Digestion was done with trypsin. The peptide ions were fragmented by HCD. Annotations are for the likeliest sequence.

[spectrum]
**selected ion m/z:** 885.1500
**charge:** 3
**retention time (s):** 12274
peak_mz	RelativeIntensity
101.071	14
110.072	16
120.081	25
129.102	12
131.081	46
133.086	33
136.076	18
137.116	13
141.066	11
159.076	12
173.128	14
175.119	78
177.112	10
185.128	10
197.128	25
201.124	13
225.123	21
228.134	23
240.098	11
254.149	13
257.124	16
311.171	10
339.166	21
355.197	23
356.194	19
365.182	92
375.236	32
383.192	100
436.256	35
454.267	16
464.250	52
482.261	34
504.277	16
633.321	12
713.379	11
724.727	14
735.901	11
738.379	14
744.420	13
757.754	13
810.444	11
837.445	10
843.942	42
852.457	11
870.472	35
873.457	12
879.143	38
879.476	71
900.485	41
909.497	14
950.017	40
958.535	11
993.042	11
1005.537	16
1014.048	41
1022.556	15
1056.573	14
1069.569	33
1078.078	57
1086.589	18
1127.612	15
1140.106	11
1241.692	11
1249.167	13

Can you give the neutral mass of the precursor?
First m/z − 1.00728, then × 3: 2652.428 Da.

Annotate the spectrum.
y1 +R at 175.12, y3 +LS at 375.24, y4 +E at 504.28, y5 +E at 633.32, y12²⁺ at 744.42, y14²⁺ +SE at 852.46, y16²⁺ +VI at 958.54, y17²⁺ +Q at 1022.56, y18²⁺ +Q at 1086.59, y21³⁺ +GTV at 810.44, b2 +(-17.03)-QL at 225.12, b4 +GT at 383.19, b5 +V at 482.26, b7 +QQ at 738.38, b8 +V at 837.45, b20²⁺ at 1140.11, y12-NH3²⁺ at 735.90, y14-NH3²⁺ at 843.94, y15-NH3²⁺ at 900.49, y16-NH3²⁺ at 950.02, y17-NH3²⁺ at 1014.05, y18-NH3²⁺ at 1078.08, y19-NH3²⁺ at 1127.61, b4-H2O at 365.18, b5-H2O at 464.25, a2 at 197.13, a3 at 254.15, a4 at 355.20, a5 at 454.27, parent-H2O³⁺ at 879.14, parent-NH3³⁺ at 879.48, int. GT-CO at 131.08, int. GT-H2O at 141.07, int. GT at 159.08, int. TV-CO at 173.13, int. TV at 201.12, int. VQ at 228.13, int. QQ at 257.12, int. VQQ at 356.19, Q immonium at 101.07

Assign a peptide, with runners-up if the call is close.
(-17.03)-QLGTVQQVISERVTQLTREELSR (confidence 99%)